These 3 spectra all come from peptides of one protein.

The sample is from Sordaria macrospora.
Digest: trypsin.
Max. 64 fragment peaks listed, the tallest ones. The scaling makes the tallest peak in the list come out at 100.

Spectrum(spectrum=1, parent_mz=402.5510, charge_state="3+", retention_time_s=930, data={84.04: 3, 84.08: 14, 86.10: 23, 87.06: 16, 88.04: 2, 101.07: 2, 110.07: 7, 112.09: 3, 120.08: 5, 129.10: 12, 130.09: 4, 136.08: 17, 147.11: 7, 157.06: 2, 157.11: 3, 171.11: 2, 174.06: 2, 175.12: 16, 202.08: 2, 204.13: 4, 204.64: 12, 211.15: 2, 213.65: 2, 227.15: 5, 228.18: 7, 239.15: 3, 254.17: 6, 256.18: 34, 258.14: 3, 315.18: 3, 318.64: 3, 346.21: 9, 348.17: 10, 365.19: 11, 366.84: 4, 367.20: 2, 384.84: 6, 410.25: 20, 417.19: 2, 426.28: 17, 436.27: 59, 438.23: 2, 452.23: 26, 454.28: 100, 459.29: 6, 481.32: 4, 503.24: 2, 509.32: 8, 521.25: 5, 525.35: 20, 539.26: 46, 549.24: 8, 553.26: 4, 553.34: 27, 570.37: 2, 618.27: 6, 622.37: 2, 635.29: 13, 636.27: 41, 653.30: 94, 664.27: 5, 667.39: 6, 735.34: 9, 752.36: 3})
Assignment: RVPTVNSSW[Trp->Kynurenin]R
How sure: high
Other possibilities: n/a
Marked peaks:
* 87.06 = imm(N)
* 112.09 = imm(R-NH3)
* 120.08 = b2-NH3++
* 157.11 = y1-H2O+
* 175.12 = y1+
* 202.08 = int. NS
* 228.18 = a2+
* 239.15 = b2-NH3+
* 256.18 = b2+
* 318.64 = y5-NH3++
* 348.17 = y2-NH3+
* 365.19 = y2+
* 426.28 = a4+
* 436.27 = b4-H2O+
* 452.23 = y3+
* 454.28 = b4+
* 521.25 = y4-H2O+
* 525.35 = a5+
* 539.26 = y4+
* 553.34 = b5+
* 635.29 = y5-H2O+
* 636.27 = y5-NH3+
* 653.30 = y5+
* 667.39 = b6+
* 735.34 = y6-NH3+
* 752.36 = y6+

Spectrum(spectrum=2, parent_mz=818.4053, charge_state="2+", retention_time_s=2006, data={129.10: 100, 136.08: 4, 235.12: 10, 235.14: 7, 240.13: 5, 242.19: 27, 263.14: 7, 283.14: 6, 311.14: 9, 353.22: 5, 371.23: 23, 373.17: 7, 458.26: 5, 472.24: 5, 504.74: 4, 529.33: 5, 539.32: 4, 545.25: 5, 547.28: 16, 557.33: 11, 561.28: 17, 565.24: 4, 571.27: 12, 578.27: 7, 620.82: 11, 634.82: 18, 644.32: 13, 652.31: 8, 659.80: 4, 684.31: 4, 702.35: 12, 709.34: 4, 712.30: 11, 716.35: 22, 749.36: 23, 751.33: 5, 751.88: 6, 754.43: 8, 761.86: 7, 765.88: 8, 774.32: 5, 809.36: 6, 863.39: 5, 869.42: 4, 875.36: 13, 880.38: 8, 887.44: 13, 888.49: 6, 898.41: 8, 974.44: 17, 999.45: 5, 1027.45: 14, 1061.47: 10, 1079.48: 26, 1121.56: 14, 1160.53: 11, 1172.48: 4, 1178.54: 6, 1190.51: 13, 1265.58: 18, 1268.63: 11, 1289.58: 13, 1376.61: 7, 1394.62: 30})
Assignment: LKESVSENPHFYVS
How sure: very high
Other possibilities: n/a
Marked peaks:
* 136.08 = imm(Y)
* 235.12 = int. PH
* 235.14 = int. YV-CO
* 242.19 = b2+
* 263.14 = int. YV
* 283.14 = int. FY-CO
* 311.14 = int. FY
* 353.22 = b3-H2O+
* 371.23 = b3+
* 458.26 = b4+
* 529.33 = a5+
* 539.32 = b5-H2O+
* 545.25 = int. PHFY
* 557.33 = b5+
* 561.28 = b10++
* 634.82 = b11++
* 644.32 = int. PHFYV
* 652.31 = y5+
* 716.35 = b12++
* 749.36 = y6+
* 761.86 = y13++
* 765.88 = b13++
* 869.42 = b8-H2O+
* 887.44 = b8+
* 974.44 = y8-H2O+
* 1061.47 = y9-H2O+
* 1079.48 = y9+
* 1121.56 = b10+
* 1160.53 = y10-H2O+
* 1178.54 = y10+
* 1265.58 = y11+
* 1268.63 = b11+
* 1376.61 = y12-H2O+
* 1394.62 = y12+

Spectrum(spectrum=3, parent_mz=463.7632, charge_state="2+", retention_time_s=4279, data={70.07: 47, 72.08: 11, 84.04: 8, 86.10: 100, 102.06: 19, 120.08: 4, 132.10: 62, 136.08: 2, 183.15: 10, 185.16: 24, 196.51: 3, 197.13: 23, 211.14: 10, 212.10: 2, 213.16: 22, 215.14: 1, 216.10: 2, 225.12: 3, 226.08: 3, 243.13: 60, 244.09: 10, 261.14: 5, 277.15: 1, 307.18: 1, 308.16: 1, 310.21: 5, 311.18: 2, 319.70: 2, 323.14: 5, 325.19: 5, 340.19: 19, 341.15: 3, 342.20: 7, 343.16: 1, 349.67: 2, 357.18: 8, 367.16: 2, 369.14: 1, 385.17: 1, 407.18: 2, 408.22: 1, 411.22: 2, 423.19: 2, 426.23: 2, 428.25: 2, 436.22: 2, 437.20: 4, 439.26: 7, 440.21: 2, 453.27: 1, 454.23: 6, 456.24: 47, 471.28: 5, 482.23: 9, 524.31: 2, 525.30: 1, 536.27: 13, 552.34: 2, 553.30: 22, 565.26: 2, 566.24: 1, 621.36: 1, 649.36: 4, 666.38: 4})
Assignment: VIENPLEL
How sure: very high
Other possibilities: n/a
Marked peaks:
* 70.07 = imm(P)
* 72.08 = imm(V)
* 84.04 = imm(E-H2O)
* 86.10 = imm(L/I)
* 102.06 = imm(E)
* 132.10 = y1+
* 183.15 = int. PL-CO
* 185.16 = a2+
* 211.14 = int. PL
* 212.10 = int. NP
* 213.16 = b2+
* 216.10 = int. EN-CO
* 226.08 = int. EN-H2O
* 243.13 = y2-H2O+
* 244.09 = int. EN
* 261.14 = y2+
* 323.14 = int. ENP-H2O
* 325.19 = int. NPL
* 340.19 = int. PLE
* 341.15 = int. ENP
* 342.20 = b3+
* 357.18 = int. IEN
* 428.25 = a4+
* 453.27 = y4-H2O+
* 454.23 = int. IENP
* 456.24 = b4+
* 471.28 = y4+
* 525.30 = a5+
* 536.27 = b5-NH3+
* 553.30 = b5+
* 649.36 = b6-NH3+
* 666.38 = b6+

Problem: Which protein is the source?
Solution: Acetyltransferase component of pyruvate dehydrogenase complex (SMACR_09047, A0A8S8ZK53).

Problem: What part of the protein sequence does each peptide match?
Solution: LKESVSENPHFYVS (245-258), RVPTVNSSWR (299-308), VIENPLEL (451-458).

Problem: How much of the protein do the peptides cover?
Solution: Coverage by residue: 32 of 460 (7%).